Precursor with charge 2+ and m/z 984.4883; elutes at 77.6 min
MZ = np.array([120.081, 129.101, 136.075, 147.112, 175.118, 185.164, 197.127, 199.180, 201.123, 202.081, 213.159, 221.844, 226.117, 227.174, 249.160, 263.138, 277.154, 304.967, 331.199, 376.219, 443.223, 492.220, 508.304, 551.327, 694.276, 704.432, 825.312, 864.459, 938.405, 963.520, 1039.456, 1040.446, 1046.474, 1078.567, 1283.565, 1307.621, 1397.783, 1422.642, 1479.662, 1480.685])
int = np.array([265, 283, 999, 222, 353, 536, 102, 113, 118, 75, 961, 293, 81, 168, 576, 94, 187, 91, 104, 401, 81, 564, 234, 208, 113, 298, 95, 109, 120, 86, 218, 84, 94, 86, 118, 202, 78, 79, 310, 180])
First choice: IVYIGDGGN(deam)DVC(cam)PVTFLK (confidence 95%)
Chemical formula: C89H138N20O28S; Calculated mass: 1966.9710 Da; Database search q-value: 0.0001; From protein: Pyridoxal phosphate phosphatase PHOSPHO2 (Phospho2, Q9D9M5); Protein positions: 174-191; Protein's organism: Mus musculus; Measured neutral mass: 1966.962 Da; Order not fixed by the main ion series: I1-V2, G7-N9, P13-V14, T15-L17
Peak labels: immonium F = 120.08; y1-H2O = 129.10; immonium Y = 136.08; y1 = 147.11; a2 = 185.16; PV internal = 197.13; VT internal = 201.12; b2 = 213.16; YI-CO internal = 249.16; VY internal = 263.14; YI internal = 277.15; b3 = 376.22; y4 = 508.30; y6 = 704.43; y7 = 864.46; y8 = 963.52; y9 = 1078.57; y12 = 1307.62; y13 = 1422.64; y14 = 1479.66

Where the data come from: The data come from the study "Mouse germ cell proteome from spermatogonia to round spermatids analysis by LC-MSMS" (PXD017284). The analysed material came from Mus musculus. Recorded for this sample: material: male germ cells; fraction: fraction 3. Protease: trypsin. How were the spectra acquired? On Q Exactive HF, using HCD.